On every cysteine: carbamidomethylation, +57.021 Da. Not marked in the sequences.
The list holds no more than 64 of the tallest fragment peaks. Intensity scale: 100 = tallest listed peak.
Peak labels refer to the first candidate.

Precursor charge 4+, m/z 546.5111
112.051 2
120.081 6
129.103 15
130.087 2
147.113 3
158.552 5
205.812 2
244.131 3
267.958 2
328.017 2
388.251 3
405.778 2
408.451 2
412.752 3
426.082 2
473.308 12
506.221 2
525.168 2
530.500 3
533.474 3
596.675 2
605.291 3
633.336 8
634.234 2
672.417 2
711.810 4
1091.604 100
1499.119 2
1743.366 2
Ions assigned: 147.11 [y1], 473.31 [y5], 633.34 [y6], 506.22 [b4], 605.29 [b5], 129.10 [y1-H2O], 130.09 [y1-NH3], 120.08 [imm F]
Potential peptides:
1) FKDDVNEVRNGM[+15.9949]ECGIGVK	0.90
Modifications: oxidation on M12
Share of listed intensity explained: 25%
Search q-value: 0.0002
Source protein: Translation initiation factor IF-2 (infB, P0A706)
Protein positions: 848-866
Precursor neutral mass: 2182.015 Da
Stretches of unproven order: F1-D4, N6-E13, G15-V18

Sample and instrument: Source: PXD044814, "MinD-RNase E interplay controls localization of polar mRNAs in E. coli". The sample is from Escherichia coli. Minicells purified and lysed; anti-GFP pull-down of MS2-GFP-bound mRNA-protein complexes; on-bead trypsin digestion, C18 stage tips; nano-UPLC (Easy-nLC1000) 240-min gradient on Q Exactive Plus, HCD; MaxQuant/Perseus analysis. Conditions of this sample: strain: chi1488 (minicell-producing); material: minicells (cell poles); extract: anti-GFP pull-down of MS2-GFP-bound RNA, on-bead tryptic digest. Cleaved with trypsin. Spectra from Q Exactive Plus. Fragment peaks have been charge-reduced to 1+ wherever their charge could be determined.